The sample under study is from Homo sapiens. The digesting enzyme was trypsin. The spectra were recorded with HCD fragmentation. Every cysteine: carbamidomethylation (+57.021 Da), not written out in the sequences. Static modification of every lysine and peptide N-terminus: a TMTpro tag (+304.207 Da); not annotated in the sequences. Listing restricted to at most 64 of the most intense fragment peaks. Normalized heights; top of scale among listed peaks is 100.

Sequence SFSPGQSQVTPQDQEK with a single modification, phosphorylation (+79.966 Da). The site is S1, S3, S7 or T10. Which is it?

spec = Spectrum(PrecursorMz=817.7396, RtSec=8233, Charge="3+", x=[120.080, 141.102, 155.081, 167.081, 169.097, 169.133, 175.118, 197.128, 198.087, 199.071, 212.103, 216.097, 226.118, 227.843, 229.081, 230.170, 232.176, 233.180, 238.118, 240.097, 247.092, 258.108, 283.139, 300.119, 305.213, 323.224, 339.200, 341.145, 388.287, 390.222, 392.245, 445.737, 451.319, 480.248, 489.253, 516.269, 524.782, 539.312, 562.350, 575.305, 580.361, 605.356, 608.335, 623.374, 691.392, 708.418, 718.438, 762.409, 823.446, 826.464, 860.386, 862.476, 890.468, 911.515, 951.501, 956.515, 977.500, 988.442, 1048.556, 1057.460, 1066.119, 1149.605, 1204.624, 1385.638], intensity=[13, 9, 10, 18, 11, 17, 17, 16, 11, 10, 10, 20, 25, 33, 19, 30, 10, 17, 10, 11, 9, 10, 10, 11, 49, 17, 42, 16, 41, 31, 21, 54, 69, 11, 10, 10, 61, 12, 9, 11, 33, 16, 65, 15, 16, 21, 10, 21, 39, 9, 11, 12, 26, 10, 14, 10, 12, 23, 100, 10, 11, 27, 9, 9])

The site turns out to be S3: SFS[Phospho]PGQSQVTPQDQEK. Ion evidence (b1 at 392.245 and b2 at 539.312) fits S3, not S1. b5 at 860.386 and b6 at 988.442 can be matched with the modification on S3, but not with it on S7. Modification at S3 explains b5 at 860.386, b6 at 988.442 and y7 at 1149.605; modification at T10 does not.

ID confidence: secure, 99%
Annotation: {"imm(F)": 120.08, "int(PG)": 155.08, "int(QS-H2O)": 198.09, "int(QS)": 216.10, "int(PQ)": 226.12, "int(QE-H2O)": 240.10, "int(QE)": 258.11, "int(PGQ)": 283.14, "whole tag": 305.21, "int(PQD)": 341.15, "b1": 392.25, "y1": 451.32, "y6-NH3++": 516.27, "y6++": 524.78, "b2": 539.31, "y2-H2O": 562.35, "y7++": 575.31, "y2": 580.36, "b3-H3PO4": 608.34, "y3-NH3": 691.39, "y3": 708.42, "b5-H3PO4": 762.41, "y4": 823.45, "b5": 860.39, "b6-H3PO4": 890.47, "y5": 951.50, "b7-H3PO4": 977.50, "b6": 988.44, "y6": 1048.56, "b7-H2O": 1057.46, "y7": 1149.61, "b9-H3PO4": 1204.62, "b10-H2O": 1385.64}